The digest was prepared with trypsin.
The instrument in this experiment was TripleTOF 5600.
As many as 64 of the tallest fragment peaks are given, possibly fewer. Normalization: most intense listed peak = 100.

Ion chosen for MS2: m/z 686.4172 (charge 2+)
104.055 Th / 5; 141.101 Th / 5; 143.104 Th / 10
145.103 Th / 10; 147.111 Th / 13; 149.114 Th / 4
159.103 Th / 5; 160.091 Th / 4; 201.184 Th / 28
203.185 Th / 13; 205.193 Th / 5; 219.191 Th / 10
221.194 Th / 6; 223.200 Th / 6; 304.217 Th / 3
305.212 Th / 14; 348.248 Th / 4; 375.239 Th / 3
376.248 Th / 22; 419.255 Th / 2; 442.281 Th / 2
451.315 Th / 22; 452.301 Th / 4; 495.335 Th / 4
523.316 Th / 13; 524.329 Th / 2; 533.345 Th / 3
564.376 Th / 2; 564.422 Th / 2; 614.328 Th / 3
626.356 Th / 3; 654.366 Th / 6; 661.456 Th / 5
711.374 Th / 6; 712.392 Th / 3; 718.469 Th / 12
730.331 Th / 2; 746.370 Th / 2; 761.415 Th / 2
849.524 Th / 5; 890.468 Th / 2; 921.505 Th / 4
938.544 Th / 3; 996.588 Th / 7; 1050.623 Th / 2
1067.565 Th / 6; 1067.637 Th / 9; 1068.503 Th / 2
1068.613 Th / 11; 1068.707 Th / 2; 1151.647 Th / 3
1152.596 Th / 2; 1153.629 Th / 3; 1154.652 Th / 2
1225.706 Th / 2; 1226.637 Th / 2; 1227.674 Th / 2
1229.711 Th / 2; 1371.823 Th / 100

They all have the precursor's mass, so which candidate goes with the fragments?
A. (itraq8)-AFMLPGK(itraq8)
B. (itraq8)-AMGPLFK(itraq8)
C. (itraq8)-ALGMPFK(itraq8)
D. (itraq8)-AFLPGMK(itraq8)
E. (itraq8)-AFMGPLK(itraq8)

The answer is (itraq8)-AFMGPLK(itraq8), option E. Matched b and y ions by option: 8 for A, 4 for B, 4 for C, 6 for D and 10 for E.

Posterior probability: 0.95
Peak assignments:
  451.315 y1
  661.456 y3
  718.469 y4
  849.524 y5
  996.588 y6
  376.248 b1
  523.316 b2
  654.366 b3
  711.374 b4
  921.505 b6
  626.356 a3
  1371.823 precursor
  104.055 immonium M
  305.212 whole tag